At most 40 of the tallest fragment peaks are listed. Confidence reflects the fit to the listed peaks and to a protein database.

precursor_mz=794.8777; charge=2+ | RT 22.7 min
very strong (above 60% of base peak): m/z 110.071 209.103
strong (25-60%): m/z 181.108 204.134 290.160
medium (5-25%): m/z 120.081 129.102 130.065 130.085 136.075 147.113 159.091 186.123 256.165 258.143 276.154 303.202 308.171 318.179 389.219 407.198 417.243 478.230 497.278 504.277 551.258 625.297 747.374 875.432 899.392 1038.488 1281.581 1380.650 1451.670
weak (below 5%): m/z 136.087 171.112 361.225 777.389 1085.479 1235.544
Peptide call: HAVGGEYGAGWSNVGK, 0.99
Modified residues: none
Theoretical neutral mass: 1587.7430 Da
Precursor error: -1.4 ppm
Matched intensity: 80%
Protein: Uncharacterized protein (PCOR1329_LOCUS39480, A0ABN9TJC8)
Position in protein: 135-150
Ions assigned:
147.113 y1
204.134 y2
303.202 y3
417.243 y4
504.277 y5
747.374 y7
875.432 y9
1038.488 y10
1281.581 y13
1380.650 y14
1451.670 y15
209.103 b2
308.171 b3
551.258 b6
899.392 b10
1085.479 b11
129.102 y1-H2O
130.085 y1-NH3
186.123 y2-H2O
290.160 b3-H2O
181.108 a2
171.112 AV internal
110.071 imm H
136.075 imm Y
159.091 imm W

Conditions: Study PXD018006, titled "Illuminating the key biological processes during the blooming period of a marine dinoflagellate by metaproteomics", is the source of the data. The sample was taken from Prorocentrum donghaiense. Digest: trypsin. Instrument: Q Exactive HF, HCD.